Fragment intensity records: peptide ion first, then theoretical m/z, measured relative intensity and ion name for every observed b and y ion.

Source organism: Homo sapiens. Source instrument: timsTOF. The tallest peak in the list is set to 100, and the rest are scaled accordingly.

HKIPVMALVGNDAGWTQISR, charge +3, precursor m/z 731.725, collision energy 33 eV
375.235 51 y(3)
379.245 48 b(3)
389.226 59 b(7)(2+)
445.768 72 b(8)(2+)
476.298 66 b(4)
495.302 100 b(9)(2+)
503.294 37 y(4)
523.813 50 b(10)(2+)
580.834 40 b(11)(2+)
602.789 41 y(11)(2+)
604.341 72 y(5)
638.348 66 b(12)(2+)
652.323 79 y(12)(2+)
673.866 22 b(13)(2+)
702.377 7 b(14)(2+)
706.407 94 b(6)
708.865 32 y(13)(2+)
777.444 37 b(7)
790.421 28 y(6)
795.417 32 b(15)(2+)
845.940 59 b(16)(2+)
847.442 26 y(7)
859.438 29 y(16)(2+)
890.528 50 b(8)
909.970 33 b(17)(2+)
918.479 48 y(8)
966.512 38 b(18)(2+)
989.596 44 b(9)
1010.028 65 b(19)(2+)
1033.506 23 y(9)
1046.618 39 b(10)
1147.549 32 y(10)
1204.571 35 y(11)
1303.639 54 y(12)

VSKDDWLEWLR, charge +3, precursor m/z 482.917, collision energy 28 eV
430.230 44 b(4)
474.282 41 y(3)
545.257 89 b(5)
603.325 56 y(4)
674.338 20 y(10)(2+)
731.336 100 b(6)
902.488 26 y(6)
973.463 32 b(8)

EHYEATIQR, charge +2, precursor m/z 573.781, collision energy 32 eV
267.109 55 b(2)
303.178 62 y(2)
430.172 63 b(3)
517.309 28 y(4)
559.215 33 b(4)
588.346 43 y(5)
630.252 27 b(5)
717.389 100 y(6)
731.299 88 b(6)
880.452 51 y(7)
1017.511 15 y(8)

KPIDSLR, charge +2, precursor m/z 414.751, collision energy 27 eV
288.203 27 y(2)
339.239 27 b(3)
375.235 40 y(3)
490.262 52 y(4)
603.346 100 y(5)
700.399 65 y(6)

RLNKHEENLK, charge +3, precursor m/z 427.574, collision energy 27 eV
260.197 16 y(2)
270.192 7 b(2)
374.240 45 y(3)
384.235 50 b(3)
385.196 39 y(6)(2+)
389.720 36 b(6)(2+)
454.241 38 b(7)(2+)
503.282 23 y(4)
506.265 14 y(8)(2+)
511.262 100 b(8)(2+)
512.330 88 b(4)
562.807 25 y(9)(2+)
567.804 31 b(9)(2+)
632.325 19 y(5)
649.389 25 b(5)
769.384 33 y(6)
778.432 32 b(6)
907.474 19 b(7)
1011.522 15 y(8)
1021.517 9 b(8)